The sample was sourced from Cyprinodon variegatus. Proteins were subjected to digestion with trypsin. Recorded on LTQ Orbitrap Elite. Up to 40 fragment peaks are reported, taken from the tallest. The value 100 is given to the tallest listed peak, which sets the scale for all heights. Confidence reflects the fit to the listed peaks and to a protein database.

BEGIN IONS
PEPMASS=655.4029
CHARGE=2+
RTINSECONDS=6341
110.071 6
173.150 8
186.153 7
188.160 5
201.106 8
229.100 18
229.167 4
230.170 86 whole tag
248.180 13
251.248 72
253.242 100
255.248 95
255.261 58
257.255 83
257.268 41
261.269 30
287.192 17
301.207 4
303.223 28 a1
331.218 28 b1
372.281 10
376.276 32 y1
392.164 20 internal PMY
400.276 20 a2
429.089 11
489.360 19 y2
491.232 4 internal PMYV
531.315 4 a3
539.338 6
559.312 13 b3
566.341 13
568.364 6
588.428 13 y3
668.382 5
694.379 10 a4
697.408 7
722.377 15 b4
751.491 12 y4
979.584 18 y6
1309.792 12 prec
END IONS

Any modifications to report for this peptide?
Yes, a TMT 6/10/11-plex tag on the N-terminus and a TMT 6/10/11-plex tag on K7.

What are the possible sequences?
(+229.16)-TPMYVIK(+229.16)
Assignment confidence: 99%
Runners-up: none in contention